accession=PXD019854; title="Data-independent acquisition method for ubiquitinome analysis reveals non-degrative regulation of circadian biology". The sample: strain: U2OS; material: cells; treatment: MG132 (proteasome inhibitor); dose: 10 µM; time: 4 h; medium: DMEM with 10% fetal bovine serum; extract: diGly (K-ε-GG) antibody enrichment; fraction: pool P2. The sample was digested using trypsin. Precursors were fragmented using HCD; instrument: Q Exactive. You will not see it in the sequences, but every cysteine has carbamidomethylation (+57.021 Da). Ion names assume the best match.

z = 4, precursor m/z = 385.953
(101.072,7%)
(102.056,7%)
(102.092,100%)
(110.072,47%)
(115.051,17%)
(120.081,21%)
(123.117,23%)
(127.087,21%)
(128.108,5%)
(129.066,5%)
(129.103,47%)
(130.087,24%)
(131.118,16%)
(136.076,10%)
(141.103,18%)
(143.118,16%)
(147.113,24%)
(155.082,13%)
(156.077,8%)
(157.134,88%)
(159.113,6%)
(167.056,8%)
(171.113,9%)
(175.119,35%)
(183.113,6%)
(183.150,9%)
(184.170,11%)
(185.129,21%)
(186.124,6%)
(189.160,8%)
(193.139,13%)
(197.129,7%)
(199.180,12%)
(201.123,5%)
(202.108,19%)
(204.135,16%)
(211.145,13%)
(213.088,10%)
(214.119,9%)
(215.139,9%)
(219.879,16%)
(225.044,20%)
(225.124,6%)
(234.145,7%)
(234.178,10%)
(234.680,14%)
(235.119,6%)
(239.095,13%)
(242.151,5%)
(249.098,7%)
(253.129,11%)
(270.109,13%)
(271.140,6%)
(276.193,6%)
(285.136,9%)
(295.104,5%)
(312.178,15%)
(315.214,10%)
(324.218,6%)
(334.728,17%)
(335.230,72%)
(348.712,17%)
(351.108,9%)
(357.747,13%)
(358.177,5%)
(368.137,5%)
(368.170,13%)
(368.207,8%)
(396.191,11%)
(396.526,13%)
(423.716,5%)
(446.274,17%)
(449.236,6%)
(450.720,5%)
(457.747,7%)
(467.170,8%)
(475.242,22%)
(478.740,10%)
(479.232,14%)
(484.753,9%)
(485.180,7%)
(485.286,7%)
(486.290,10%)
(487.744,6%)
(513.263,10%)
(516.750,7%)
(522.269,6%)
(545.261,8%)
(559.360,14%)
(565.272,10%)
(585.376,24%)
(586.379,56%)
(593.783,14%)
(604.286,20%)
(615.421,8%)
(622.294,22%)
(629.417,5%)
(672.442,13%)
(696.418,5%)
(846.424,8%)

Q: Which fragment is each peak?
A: y1+ at 175.119, y2+ at 312.178, y3+ at 475.242, y4+ at 604.286, y5+ at 846.424, y5++ at 423.716, y6++ at 487.744, y7++ at 545.261, y8++ at 593.783, y8+++ at 396.191, y9++ at 622.294, b2+ at 185.129, y6-H2O++ at 478.740, y6-NH3++ at 479.232, a2+ at 157.134, internal-GPD at 270.109, immonium Q at 101.072, immonium E at 102.056, immonium H at 110.072, immonium Y at 136.076, y8+++ isotope at 396.526

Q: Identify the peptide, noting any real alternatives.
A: ALIGPDQK(gg)EYHR
Confidence in the match: 0.99
Lower-ranked matches: nothing close

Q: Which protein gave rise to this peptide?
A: Dedicator of cytokinesis protein 6 (DOCK6, Q96HP0), residues 1990 to 2001.

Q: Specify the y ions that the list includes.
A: y1, y2, y3, y4, y5, y6, y7, y8 and y9.